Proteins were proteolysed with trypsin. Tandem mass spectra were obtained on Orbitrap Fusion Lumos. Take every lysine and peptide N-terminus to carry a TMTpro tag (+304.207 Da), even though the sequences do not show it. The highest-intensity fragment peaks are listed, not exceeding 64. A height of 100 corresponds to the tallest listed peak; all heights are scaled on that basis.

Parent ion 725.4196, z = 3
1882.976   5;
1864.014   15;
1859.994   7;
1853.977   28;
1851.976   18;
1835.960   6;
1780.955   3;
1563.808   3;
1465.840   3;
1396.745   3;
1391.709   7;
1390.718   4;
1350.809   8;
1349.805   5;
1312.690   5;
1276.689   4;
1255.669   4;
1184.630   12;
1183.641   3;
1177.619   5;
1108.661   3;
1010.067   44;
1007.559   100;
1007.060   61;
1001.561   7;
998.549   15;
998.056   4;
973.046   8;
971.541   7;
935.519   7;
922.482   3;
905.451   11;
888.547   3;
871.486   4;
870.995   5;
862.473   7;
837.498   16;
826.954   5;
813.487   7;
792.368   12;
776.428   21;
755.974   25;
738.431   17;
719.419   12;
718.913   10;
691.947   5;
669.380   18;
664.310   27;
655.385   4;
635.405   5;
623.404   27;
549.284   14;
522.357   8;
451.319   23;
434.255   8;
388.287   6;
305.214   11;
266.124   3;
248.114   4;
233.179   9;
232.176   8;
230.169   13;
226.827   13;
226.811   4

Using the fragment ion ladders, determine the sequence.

Charge 3+ and m/z 725.4196 put the neutral mass of the precursor at 2173.237 Da.

y-ion series, C-terminus onward, starting at 19.018 (water plus a proton):
y1 451.319: +432.301 = K(+304.21)
y2 522.357: +71.038 = A
y3 623.404: +101.047 = T
y4 738.431: +115.027 = D
y5 837.498: +99.067 = V
From the last y ion to the intact peptide (MH+): 1336.75 = a gap that this step does not resolve

The b ions, taken from the N-terminus, build up from a proton (1.007):
b1 434.255: +433.248 = E with the terminal +304.21
b2 549.284: +115.029 = D
b3 664.310: +115.026 = D
b 792.368: +128.058 = a mass that would fit Q, or A + G
b 905.451: +113.083 = L/I

b 905.451 plus y 837.498 differs from the neutral mass plus two protons by 432.30 = K(+304.21)

Putting the steps together: EDD[128.058]LKVDTAK. This is not a full sequence. Read L as L or I.

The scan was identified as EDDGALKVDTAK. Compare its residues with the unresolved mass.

128.058 = GA (calculated 128.059)
Peptide mass: 2173.241 Da (calculated).

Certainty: 0.99
Identified fragments: 305.21 whole tag, 434.26 b(1), 451.32 y(1), 522.36 y(2), 549.28 b(2), 623.40 y(3), 635.41 y(6)^2, 664.31 b(3), 669.38 b(7)^2, 691.95 y(7)^2, 718.91 b(8)^2, 719.42 precursor-H2O^3, 738.43 y(4), 755.97 y(9)^2, 776.43 b(9)^2, 792.37 b(5), 813.49 y(10)^2, 826.95 b(10)^2, 837.50 y(5), 862.47 b(11)^2, 871.00 y(11)^2, 905.45 b(6)